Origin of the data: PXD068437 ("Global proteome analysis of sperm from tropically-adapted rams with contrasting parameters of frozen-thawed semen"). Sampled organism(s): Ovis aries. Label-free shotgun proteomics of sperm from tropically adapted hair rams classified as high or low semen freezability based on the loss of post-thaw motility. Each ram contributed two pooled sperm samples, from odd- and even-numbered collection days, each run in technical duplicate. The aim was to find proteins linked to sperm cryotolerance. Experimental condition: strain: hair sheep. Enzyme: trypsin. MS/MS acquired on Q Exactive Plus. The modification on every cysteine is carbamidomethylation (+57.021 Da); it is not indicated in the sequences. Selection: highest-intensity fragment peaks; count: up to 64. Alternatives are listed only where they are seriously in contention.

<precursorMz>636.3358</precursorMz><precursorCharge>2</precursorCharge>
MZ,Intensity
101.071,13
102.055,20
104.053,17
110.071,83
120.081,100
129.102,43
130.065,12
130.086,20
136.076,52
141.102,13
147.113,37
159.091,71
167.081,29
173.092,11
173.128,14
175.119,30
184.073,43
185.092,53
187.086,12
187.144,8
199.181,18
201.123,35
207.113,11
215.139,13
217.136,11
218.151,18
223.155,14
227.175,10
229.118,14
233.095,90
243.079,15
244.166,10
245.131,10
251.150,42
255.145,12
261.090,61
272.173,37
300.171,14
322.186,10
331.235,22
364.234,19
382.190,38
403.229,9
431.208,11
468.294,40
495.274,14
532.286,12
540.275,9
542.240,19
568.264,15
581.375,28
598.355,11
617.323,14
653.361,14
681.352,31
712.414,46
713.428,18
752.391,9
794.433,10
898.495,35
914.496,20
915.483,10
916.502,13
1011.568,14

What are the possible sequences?
EMLWMLHLAK [0.99]

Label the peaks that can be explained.
102.055 -> a1 | 104.053 -> M immonium | 110.071 -> H immonium | 129.102 -> y1-H2O | 130.086 -> y1-NH3 | 147.113 -> y1 | 159.091 -> W immonium | 201.123 -> y2-NH3 | 217.136 -> internal ML-CO | 218.151 -> y2 | 223.155 -> internal LH-CO | 233.095 -> a2 | 243.079 -> b2-H2O | 245.131 -> internal ML | 251.150 -> internal LH | 261.090 -> b2 | 272.173 -> internal LW-CO | 300.171 -> internal LW | 322.186 -> internal HLA | 331.235 -> y3 | 364.234 -> internal LHL | 382.190 -> internal MLH | 431.208 -> internal MLW | 468.294 -> y4 | 495.274 -> internal MLHL | 542.240 -> b4-H2O | 581.375 -> y5 | 712.414 -> y6 | 898.495 -> y7 | 1011.568 -> y8

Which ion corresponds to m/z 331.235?
For m/z 331.235, the assignment is y3: the last 3 residues (LAK), charge 1+.

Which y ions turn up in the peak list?
y1, y2, y3, y4, y5, y6, y7 and y8.